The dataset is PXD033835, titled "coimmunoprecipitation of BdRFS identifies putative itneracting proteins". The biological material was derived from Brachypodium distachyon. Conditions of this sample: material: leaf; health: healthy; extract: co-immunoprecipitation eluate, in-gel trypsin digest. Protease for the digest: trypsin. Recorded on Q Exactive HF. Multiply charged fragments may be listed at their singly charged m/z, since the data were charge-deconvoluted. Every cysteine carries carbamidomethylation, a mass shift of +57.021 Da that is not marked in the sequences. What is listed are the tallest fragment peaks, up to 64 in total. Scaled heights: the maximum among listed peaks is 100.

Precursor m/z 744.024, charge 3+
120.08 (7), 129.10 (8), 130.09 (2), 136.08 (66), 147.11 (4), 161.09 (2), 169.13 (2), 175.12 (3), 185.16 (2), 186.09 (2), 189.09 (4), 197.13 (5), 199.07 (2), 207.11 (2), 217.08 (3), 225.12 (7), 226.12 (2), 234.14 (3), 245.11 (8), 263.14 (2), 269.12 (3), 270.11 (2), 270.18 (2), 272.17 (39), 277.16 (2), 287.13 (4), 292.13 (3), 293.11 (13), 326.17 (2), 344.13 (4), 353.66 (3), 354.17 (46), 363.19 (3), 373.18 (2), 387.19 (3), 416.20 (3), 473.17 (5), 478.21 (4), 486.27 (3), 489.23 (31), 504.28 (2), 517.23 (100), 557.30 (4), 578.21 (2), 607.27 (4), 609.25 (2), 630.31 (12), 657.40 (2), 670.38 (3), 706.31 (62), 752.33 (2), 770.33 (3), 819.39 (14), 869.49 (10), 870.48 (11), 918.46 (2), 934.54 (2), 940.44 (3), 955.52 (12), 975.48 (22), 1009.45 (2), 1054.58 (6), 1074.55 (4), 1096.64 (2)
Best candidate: TSDGFVYVASEVGVIPMDESK
ID confidence: 0.99
PTMs: none
Molecular formula: C98H152N22O35S
Calculated monoisotopic mass: 2229.0511 Da
Intensity explained: 39%
Bond coverage: 13 of 20
Source protein: glutamate synthase (ferredoxin) (LOC100827937, I1GRK9)
Organism: Brachypodium distachyon
Observed mass: 2229.050 Da
Marked peaks: {"imm(Y)": 136.08, "y6+": 706.31, "y9+": 975.48, "y7+": 819.39, "y1-H2O+": 129.10, "imm(F)": 120.08, "internal-PMDE": 473.17, "y10+": 1074.55, "b2+": 189.09, "y4+": 478.21, "y1+": 147.11, "internal-PMD": 344.13, "b6+": 607.27, "y2+": 234.14, "b7+": 770.33, "b9+": 940.44, "y6++": 353.66, "a2+": 161.09, "y5+": 609.25, "y8+": 918.46, "internal-GVI": 270.18, "b10-H2O+": 1009.45, "b7-H2O+": 752.33, "y1-NH3+": 130.09}